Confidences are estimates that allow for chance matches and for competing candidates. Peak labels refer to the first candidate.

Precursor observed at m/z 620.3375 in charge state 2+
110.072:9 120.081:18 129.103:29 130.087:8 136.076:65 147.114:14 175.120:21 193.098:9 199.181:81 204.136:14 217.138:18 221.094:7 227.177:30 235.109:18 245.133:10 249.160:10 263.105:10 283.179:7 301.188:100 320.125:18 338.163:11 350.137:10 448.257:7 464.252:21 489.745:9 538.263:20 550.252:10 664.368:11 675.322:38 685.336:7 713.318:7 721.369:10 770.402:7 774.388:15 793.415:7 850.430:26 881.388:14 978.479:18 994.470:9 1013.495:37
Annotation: 147.114 -> y1 +K; 204.136 -> y2 +G; 301.188 -> y3 +P; 464.252 -> y4 +Y; 664.368 -> y6 +SL; 793.415 -> y7 +E; 850.430 -> y8 +G; 1013.495 -> y9 +Y; 227.177 -> b2 +LL; 129.103 -> y1-H2O; 130.087 -> y1-NH3; 283.179 -> y3-H2O; 199.181 -> a2; 193.098 -> internal YG-CO; 221.094 -> internal YG; 350.137 -> internal YGE; 136.076 -> imm Y
Call: LLYGESLYPGK
Posterior probability: 0.99
Modifications: none
Formula: C59H90N12O17
Monoisotopic mass: 1238.6547 Da
Cleavages seen: 8 of 10
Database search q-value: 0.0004
Looks chimeric with: DFGFVHYAER/2 at m/z 620.79, with 175.120 -> y1; 263.105 -> b2; 320.125 -> b3; 538.263 -> y4; 675.322 -> y5; 774.388 -> y6; 978.479 -> y8

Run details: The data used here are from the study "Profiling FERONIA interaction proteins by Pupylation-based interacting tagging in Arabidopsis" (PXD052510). This one is from Arabidopsis thaliana. Digestion was done with trypsin. Instrument and fragmentation method: Orbitrap Fusion Lumos, HCD.